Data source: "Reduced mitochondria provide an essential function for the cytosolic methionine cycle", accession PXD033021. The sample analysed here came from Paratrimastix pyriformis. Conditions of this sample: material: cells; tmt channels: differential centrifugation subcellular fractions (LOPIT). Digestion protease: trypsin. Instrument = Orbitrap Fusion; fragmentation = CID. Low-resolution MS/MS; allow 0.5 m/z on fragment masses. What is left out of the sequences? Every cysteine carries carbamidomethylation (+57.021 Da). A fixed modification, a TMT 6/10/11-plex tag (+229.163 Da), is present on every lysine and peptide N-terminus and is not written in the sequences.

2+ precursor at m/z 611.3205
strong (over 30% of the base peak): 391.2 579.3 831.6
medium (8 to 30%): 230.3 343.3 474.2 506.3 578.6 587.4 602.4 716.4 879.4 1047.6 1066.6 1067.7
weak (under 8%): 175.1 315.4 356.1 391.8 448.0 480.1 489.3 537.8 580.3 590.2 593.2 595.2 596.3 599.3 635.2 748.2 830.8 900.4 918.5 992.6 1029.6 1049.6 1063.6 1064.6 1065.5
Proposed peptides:
1. IMLEDSER	99%
PTMs: only the fixed ones | Formula: C48[13C]4H89N12[15N]O18S | Theoretical neutral mass: 1220.6274 Da | Share of listed intensity explained: 61% | Bonds covered: 7 of 7 | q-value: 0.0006 | Source protein: DNA-directed RNA polymerase subunit (PAPYR_1199, A0ABQ8UWU1) | Location: 108-115 | Protein's organism: Paratrimastix pyriformis | Order not shown by the fragments: none
Matched peaks: 175.1 is y(1), 391.2 is y(3), 506.3 is y(4), 635.2 is y(5), 748.2 is y(6), 879.4 is y(7), 343.3 is b(1), 474.2 is b(2), 587.4 is b(3), 716.4 is b(4), 831.6 is b(5), 918.5 is b(6), 1047.6 is b(7), 489.3 is y(4)-NH3, 900.4 is b(6)-H2O, 1029.6 is b(7)-H2O, 315.4 is a(1), 602.4 is parent-H2O^2+